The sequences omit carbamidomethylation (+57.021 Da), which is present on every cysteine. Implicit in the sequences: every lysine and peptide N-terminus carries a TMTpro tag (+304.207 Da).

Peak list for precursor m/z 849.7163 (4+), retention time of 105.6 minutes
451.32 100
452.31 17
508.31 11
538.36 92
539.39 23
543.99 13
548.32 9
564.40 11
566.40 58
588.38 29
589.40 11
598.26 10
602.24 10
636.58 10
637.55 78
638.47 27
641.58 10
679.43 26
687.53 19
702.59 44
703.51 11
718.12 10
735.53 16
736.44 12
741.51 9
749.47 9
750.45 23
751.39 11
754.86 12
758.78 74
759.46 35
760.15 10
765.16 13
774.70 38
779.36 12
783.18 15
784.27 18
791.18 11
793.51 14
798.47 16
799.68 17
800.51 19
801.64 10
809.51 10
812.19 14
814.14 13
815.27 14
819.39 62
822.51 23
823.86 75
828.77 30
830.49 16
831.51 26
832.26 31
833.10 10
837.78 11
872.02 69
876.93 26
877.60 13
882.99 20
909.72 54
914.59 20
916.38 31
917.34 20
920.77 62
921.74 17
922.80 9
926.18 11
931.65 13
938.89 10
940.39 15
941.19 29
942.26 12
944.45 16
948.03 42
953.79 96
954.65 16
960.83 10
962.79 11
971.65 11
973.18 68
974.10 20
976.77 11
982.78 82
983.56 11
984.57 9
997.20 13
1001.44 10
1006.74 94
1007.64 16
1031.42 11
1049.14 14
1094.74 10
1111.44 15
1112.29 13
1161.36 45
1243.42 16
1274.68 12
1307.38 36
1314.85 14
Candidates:
#1 GILVASDSGAVELWELDENETLIVSK (prob. 0.99)
Modified residues: only the fixed ones; Precursor mass error: -0.2 ppm; Cleavages seen: 11 of 25; Protein match: Methylosome protein WDR77 (WDR77, Q9BQA1); Observed mass: 3394.836 Da
Peak assignments: 451.32 (y1); 452.31 (y1 isotope); 538.36 (y2); 539.39 (y2 isotope); 588.38 (b3); 589.40 (b3 isotope); 637.55 (y3); 638.47 (y3 isotope); 687.53 (b4); 750.45 (y4); 751.39 (y4 isotope); 758.78 (b13++); 916.38 (b15++); 973.18 (b16++); 997.20 (y14++); 1274.68 (b11)

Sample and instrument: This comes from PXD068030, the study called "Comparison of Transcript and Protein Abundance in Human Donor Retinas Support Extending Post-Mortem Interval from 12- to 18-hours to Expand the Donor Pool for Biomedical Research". organism=Homo sapiens. Sample details: material: retina (macular punch inferior to fovea); mixed in multiplex: post-mortem interval 12 h and 18 h, 7 donors; fraction: high pH fraction 26% acetonitrile. For digestion, trypsin was used. The spectra come from Orbitrap Eclipse, and fragmentation was by CID. Low-resolution MS/MS; allow 0.5 m/z on fragment masses.